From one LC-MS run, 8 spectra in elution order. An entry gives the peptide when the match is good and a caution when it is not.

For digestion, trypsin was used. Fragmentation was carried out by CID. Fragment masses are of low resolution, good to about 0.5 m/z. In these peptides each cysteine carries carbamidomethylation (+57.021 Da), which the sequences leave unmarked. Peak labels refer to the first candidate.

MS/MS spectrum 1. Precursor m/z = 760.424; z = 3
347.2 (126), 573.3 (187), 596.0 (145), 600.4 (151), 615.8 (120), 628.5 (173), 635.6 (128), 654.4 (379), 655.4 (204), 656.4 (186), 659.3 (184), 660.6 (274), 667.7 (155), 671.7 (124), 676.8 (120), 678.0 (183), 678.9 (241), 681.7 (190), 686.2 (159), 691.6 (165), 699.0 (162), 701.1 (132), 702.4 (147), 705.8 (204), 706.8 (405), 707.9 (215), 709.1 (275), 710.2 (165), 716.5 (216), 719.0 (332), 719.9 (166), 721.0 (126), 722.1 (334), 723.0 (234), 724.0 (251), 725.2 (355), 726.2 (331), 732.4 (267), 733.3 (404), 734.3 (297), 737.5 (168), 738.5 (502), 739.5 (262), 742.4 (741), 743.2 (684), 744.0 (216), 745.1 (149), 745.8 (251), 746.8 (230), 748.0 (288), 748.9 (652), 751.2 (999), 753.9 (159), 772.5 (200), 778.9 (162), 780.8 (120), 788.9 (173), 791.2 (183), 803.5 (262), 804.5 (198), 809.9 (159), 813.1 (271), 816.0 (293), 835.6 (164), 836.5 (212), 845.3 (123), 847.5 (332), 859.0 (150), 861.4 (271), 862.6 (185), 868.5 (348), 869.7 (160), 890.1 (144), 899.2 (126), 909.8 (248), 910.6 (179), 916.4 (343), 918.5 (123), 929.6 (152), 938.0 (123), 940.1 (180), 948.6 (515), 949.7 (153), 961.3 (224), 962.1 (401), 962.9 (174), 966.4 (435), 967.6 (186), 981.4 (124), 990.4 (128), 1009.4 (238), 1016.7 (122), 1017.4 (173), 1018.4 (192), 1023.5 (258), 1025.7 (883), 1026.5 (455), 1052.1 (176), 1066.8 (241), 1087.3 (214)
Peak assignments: 347.2: y3 +LSK; 573.3: y5 +LL; 702.4: y6 +E; 803.5: y7 +T; 916.4: y8 +L; 813.1: y15++; 869.7: y16++ +I; 948.6: y18++ +TG; 654.4: b7; 600.4: b13++; 738.5: b15++ +YL; 788.9: b16++ +T; 966.4: b19++ +ELL; 1066.8: b21++ +LS; 737.5: b8-H2O; 655.4: b7 iso1
Proposed sequence: VALVTGITGQDGSYLTELLLSK via the M+1 peak [strong, 90%]
PTMs: none | Monoisotopic mass: 2277.2468 Da | Matched intensity: 17% | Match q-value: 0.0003

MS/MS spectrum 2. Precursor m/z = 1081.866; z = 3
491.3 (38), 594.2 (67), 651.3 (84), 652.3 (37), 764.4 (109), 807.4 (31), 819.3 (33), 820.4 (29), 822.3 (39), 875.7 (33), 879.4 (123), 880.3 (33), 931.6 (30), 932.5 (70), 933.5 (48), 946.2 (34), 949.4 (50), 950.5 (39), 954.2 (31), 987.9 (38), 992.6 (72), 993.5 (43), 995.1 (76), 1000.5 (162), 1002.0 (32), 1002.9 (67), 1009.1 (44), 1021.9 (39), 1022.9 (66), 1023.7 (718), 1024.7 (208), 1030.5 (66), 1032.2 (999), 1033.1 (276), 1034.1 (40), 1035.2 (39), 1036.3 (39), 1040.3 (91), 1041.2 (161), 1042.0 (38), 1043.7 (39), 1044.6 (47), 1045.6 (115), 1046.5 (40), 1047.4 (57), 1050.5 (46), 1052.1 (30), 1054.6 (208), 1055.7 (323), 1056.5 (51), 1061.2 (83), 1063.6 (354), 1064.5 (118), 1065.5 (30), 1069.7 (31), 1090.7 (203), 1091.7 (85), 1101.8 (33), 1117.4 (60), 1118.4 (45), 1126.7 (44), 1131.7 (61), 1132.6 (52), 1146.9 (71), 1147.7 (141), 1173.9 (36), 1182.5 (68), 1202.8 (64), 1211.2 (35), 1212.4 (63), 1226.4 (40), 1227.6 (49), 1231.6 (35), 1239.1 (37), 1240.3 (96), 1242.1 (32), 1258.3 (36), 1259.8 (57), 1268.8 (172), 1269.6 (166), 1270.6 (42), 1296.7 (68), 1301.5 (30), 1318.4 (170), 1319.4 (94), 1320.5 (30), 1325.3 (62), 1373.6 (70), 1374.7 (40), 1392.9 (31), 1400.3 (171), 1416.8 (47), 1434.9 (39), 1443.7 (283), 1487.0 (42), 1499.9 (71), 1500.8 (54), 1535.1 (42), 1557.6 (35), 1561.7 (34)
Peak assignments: 594.2: y5; 651.3: y6 +G; 764.4: y7 +L; 879.4: y8 +D; 992.6: y9 +L; 1211.2: y22++; 1268.8: y23++ +D; 1318.4: y24++ +V; 1443.7: y26++ +SY; 1009.1: b18++; 1240.3: b22++; 1296.7: b23++ +L; 1045.6: b9-H2O or y10-H2O; 1063.6: y10 or b9; 1090.7: y20++ or b19++; 652.3: y6 iso1; 880.3: y8 iso1; 993.5: y9 iso1
Proposed sequence: MLISYVDQLPTGDEHGLFYALDLGGTNFR via the M+1 peak [strong, 95%]
PTMs: none | Monoisotopic mass: 3241.5754 Da | Matched intensity: 23% | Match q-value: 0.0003

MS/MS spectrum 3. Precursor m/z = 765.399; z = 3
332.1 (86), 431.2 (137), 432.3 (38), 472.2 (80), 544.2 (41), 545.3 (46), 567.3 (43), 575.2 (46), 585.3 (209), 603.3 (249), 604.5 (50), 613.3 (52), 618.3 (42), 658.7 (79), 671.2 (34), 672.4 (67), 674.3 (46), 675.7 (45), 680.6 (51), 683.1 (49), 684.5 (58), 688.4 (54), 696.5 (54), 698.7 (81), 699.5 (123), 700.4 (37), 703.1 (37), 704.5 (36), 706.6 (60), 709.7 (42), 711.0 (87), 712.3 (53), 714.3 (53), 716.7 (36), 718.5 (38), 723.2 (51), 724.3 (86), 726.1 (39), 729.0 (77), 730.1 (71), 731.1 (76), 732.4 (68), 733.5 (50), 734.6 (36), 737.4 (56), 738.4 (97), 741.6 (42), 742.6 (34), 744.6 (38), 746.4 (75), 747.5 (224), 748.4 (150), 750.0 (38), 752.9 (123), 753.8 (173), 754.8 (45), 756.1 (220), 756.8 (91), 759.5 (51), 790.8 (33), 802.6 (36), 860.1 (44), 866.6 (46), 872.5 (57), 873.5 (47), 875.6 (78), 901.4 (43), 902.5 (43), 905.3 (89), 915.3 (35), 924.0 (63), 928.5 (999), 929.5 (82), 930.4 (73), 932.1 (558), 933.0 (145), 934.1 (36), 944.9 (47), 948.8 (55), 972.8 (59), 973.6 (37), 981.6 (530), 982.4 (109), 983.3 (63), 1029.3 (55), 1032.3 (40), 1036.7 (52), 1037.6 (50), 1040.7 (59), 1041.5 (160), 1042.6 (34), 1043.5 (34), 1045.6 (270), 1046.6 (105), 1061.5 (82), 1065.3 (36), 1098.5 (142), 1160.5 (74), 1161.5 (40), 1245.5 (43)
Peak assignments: 332.1: y3 +QGK; 431.2: y4 +V; 672.4: y6 +QL; 872.5: y8 +LS; 1041.5: y21++; 671.2: b7; 1061.5: b11; 1160.5: b12 +V; 932.1: b19++; 981.6: b20++ +V; 1045.6: b21++ +Q; 432.3: y4 iso1; 1161.5: b12 iso1
Proposed sequence: LVDTNGAGDAFVGGFLSQLVQGK via the M+1 peak [strong, 90%]
PTMs: none | Monoisotopic mass: 2292.1750 Da | Matched intensity: 24% | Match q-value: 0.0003

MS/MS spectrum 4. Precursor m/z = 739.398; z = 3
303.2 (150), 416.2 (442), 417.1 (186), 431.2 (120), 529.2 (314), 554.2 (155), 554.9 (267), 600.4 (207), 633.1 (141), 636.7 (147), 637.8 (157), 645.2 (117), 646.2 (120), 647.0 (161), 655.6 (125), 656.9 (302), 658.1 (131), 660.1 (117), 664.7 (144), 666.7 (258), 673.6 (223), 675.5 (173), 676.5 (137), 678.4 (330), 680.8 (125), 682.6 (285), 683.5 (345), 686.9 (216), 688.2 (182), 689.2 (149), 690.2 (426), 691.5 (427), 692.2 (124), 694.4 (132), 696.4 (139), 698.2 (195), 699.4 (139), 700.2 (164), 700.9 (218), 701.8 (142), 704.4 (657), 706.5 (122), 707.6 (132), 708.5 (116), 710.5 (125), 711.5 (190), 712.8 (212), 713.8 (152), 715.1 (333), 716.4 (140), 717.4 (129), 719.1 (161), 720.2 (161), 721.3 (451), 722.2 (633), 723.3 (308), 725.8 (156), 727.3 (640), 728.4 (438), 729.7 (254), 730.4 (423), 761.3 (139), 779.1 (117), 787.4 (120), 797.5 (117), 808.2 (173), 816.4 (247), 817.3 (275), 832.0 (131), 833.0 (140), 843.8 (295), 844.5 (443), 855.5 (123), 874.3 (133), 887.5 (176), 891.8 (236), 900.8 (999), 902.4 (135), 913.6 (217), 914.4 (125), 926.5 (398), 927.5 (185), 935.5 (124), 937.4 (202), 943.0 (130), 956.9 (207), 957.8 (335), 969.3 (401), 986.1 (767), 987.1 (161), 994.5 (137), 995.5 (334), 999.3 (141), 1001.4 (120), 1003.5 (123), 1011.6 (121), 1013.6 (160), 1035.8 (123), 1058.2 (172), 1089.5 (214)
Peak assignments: 303.2: y2 +QR; 416.2: y3 +I; 529.2: y4 +I; 600.4: y5 +A; 715.1: y6 +D; 816.4: y7 +T; 887.5: y8 +A; 1089.5: y10 +DS; 645.2: y12++ +SI; 680.8: y13++ +A; 554.2: b5; 683.5: b6 +E; 855.5: b8 +AT; 926.5: b9 +A; 1013.6: b10 +S; 843.8: b17++; 900.8: b18++ +I; 691.5: b14-H2O++; 927.5: b9 iso1
Proposed sequence: ILVLDEATASIDSATDAIIQR via the M+1 peak [weak, 50%]; or ILVLDEATASIDSATDAILQR via the M+1 peak [weak, 50%]

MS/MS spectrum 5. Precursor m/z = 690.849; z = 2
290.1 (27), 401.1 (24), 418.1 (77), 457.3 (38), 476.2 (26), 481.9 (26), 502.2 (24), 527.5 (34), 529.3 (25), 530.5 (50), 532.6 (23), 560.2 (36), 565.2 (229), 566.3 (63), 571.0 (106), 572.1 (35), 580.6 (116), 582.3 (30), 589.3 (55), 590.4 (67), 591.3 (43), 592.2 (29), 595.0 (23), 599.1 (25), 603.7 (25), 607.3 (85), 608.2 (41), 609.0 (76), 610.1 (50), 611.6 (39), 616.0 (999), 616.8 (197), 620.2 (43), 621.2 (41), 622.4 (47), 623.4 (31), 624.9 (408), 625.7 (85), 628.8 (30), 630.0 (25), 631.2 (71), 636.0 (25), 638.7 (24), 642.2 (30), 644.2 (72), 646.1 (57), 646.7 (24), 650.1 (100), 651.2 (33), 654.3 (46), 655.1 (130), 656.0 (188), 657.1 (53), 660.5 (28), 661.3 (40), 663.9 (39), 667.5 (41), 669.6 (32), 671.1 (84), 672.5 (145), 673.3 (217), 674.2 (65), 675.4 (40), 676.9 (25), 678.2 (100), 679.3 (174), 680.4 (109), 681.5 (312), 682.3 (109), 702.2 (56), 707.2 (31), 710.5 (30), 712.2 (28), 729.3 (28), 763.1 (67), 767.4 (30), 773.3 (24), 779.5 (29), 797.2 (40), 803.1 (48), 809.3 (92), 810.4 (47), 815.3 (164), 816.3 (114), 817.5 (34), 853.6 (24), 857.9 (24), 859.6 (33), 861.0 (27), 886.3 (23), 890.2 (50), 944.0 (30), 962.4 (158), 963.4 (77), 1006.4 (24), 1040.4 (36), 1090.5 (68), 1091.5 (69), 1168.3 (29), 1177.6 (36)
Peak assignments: 290.1: y3 +SAL; 418.1: y4 +Q; 565.2: y5 +F; 678.2: y6 +L; 809.3: y7 +M; 702.2: b6; 815.3: b7 +L; 962.4: b8 +F; 1090.5: b9 +Q; 401.1: y4-NH3; 661.3: y6-NH3; 681.5: p-H2O++; 566.3: y5 iso1; 810.4: y7 iso1; 963.4: b8 iso1
Proposed sequence: QELAEMLFQSAL via the M+1 peak [very strong, 99%]
PTMs: none | Monoisotopic mass: 1378.6803 Da | Matched intensity: 21% | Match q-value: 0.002

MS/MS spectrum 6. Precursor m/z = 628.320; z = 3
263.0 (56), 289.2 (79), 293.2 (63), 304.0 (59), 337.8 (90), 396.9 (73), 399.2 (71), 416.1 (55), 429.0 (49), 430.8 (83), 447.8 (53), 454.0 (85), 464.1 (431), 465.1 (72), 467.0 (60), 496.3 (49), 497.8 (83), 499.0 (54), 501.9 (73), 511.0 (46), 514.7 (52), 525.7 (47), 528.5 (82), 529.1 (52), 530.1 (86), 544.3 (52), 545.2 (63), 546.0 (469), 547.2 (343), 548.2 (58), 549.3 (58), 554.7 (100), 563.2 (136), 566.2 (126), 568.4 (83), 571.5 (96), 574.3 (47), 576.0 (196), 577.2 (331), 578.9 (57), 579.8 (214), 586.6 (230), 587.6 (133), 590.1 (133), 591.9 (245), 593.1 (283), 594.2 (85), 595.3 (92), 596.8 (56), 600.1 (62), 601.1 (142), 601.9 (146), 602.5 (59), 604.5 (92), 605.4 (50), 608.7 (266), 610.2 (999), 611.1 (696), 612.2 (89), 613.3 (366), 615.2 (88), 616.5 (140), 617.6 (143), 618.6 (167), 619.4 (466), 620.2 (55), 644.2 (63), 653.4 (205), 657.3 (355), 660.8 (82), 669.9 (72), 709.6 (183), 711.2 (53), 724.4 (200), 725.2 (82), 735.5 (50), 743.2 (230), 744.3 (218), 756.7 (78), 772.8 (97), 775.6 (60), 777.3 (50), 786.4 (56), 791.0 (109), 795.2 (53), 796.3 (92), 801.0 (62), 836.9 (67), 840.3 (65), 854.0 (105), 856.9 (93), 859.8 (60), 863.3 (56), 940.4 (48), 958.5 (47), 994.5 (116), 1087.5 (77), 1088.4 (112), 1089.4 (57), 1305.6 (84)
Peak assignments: 304.0: y2 +ER; 464.1: y3 +C; 577.2: y4 +L; 724.4: y5 +F; 795.2: y6 +A; 613.3: y10++; 669.9: y11++ +I; 743.2: y12++ +F; 856.9: y14++ +LL; 657.3: b6; 1087.5: b10; 579.8: b11++ +A; 1305.6: b12 +F; 653.4: b12++; 777.3: y6-H2O; 791.0: y13-H2O++; 465.1: y3 iso1; 725.2: y5 iso1
Proposed sequence: GLLLFIDEADAFLCER via the M+1 peak [very strong, 99%]
PTMs: only the fixed ones | Monoisotopic mass: 1880.9342 Da | Matched intensity: 23% | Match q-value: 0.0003

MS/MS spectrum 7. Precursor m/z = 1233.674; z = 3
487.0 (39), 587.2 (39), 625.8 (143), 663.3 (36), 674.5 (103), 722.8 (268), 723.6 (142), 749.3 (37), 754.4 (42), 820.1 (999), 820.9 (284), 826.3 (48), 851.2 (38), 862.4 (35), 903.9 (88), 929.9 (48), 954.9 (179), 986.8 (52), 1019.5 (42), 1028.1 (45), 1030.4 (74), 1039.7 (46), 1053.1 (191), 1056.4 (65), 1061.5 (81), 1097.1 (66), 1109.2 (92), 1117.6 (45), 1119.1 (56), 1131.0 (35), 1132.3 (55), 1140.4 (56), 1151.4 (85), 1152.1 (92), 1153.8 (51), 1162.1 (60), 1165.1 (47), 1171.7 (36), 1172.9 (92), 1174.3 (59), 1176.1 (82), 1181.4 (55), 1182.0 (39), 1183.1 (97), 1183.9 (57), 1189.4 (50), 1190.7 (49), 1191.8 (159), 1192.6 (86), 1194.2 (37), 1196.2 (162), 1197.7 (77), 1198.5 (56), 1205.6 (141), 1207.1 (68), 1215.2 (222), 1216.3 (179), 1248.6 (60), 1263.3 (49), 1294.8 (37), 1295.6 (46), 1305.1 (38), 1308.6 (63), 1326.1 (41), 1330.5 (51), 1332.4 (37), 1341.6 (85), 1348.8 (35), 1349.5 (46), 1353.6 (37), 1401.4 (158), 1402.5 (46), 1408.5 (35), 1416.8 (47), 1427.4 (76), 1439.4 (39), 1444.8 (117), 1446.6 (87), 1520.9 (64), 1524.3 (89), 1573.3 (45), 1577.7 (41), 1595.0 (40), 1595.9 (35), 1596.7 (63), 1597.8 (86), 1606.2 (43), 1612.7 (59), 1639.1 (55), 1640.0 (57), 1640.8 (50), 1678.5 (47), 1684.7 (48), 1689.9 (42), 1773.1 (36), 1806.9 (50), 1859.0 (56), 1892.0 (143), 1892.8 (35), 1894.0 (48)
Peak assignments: 587.2: y5; 1153.8: y10; 625.8: y11++ +P; 674.5: y12++ +P; 1444.8: y13 +P; 722.8: y13++; 1639.1: y15 +PP; 820.1: y15++; 1806.9: y17 +PA; 903.9: y17++; 954.9: y18++ +T; 1109.2: y21++ +LPV; 1524.3: y28++; 1678.5: y31++ +PVL; 749.3: b8; 1595.0: b15; 1892.0: b18 +PVT; 1176.1: b23++; 1595.9: b15 iso1; 1640.0: y15 iso1
Proposed sequence: SSPAPVLPFPPPMYLPVTPAPPPPPPVIQEVEAIR via the M+1 peak [very strong, 99%]
PTMs: none | Monoisotopic mass: 3696.9993 Da | Matched intensity: 33% | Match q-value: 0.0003

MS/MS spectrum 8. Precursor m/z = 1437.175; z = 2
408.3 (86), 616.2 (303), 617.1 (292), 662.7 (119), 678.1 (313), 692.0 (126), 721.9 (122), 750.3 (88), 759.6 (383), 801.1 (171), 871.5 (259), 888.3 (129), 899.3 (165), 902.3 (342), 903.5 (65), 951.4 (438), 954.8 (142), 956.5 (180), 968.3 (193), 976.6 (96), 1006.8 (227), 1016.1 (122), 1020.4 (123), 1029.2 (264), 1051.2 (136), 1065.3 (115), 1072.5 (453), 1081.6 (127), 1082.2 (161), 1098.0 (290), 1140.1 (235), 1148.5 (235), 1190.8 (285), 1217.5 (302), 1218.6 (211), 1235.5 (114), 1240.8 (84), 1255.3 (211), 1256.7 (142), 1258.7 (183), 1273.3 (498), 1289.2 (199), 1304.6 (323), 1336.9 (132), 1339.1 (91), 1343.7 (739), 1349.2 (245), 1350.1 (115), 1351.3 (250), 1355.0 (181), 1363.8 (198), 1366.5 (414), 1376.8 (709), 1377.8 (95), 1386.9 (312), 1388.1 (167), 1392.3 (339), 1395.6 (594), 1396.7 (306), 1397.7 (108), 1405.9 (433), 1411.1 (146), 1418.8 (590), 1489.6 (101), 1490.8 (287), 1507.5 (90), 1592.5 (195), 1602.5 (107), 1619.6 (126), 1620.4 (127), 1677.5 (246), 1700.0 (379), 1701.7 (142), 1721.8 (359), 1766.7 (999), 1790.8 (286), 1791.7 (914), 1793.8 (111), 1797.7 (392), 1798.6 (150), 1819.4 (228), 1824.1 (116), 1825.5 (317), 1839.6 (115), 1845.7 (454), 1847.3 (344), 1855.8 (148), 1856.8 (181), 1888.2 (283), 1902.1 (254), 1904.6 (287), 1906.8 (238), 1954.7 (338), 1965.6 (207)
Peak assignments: 801.1: y7; 902.3: y8 +T; 1217.5: y11 +SLD; 1619.6: y14 +LCE; 1791.7: y16 +AT; 1904.6: y17 +I; 1355.0: y24++; 968.3: b8; 1081.6: b9 +I; 1366.5: b12 +ATL; 1855.8: b16; 1489.6: y13-NH3; 750.3: b6-H2O; 951.4: b8-NH3; 1235.5: b11-H2O; 903.5: y8 iso1; 1218.6: y11 iso1; 1620.4: y14 iso1; 1856.8: b16 iso1
Proposed sequence: YPNTYESIIATLCESLDTLDEPEAK via the M+1 peak [strong, 90%]
PTMs: only the fixed ones | Monoisotopic mass: 2871.3372 Da | Matched intensity: 19% | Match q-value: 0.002